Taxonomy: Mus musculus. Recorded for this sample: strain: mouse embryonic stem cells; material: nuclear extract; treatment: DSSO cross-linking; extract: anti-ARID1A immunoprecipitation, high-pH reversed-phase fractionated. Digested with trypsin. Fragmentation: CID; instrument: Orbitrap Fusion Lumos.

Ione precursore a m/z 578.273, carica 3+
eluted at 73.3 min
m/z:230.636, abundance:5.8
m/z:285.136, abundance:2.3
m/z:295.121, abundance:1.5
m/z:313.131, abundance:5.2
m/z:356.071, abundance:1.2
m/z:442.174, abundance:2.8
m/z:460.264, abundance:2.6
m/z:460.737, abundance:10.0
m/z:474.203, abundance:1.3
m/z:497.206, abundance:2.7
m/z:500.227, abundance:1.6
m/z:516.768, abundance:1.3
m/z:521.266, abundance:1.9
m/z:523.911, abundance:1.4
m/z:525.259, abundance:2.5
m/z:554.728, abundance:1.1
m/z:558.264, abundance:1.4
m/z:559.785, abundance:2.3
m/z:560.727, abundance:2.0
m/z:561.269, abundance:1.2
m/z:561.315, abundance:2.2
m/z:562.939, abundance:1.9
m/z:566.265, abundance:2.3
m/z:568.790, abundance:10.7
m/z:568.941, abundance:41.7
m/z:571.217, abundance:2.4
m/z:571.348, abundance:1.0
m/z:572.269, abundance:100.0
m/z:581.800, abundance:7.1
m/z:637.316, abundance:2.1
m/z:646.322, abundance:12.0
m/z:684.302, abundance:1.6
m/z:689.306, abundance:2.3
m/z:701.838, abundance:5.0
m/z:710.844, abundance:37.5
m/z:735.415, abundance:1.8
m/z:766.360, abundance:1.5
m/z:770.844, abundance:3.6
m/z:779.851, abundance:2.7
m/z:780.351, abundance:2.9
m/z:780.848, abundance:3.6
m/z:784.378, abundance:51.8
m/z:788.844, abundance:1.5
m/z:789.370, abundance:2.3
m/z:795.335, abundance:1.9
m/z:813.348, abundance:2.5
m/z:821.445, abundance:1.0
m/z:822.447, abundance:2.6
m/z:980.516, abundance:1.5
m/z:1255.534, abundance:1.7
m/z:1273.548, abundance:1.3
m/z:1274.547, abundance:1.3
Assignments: 460.264 -> y3 +RER, 230.636 -> y3²⁺, 460.737 -> y7²⁺, 525.259 -> y8²⁺ +E, 581.800 -> y9²⁺ +L, 646.322 -> y10²⁺ +E, 710.844 -> y11²⁺ +E, 784.378 -> y12²⁺ +F, 313.131 -> b2 +[Formyl]-HF, 442.174 -> b3 +E, 571.217 -> b4 +E, 684.302 -> b5 +L, 813.348 -> b6 +E, 1273.548 -> b10, 779.851 -> b12²⁺ +RE, 558.264 -> y4-NH3, 689.306 -> y5-NH3, 637.316 -> y10-H2O²⁺, 701.838 -> y11-H2O²⁺, 295.121 -> b2-H2O, 795.335 -> b6-H2O, 1255.534 -> b10-H2O, 770.844 -> b12-H2O²⁺, 285.136 -> a2, 572.269 -> parent-H2O³⁺, 780.351 -> b12²⁺ 13C, 780.848 -> b12²⁺ 13C2, 1274.547 -> b10 13C
Best hit: [Formyl]-HFEELETIMDRER [likely]
Measured neutral mass: 1731.797 Da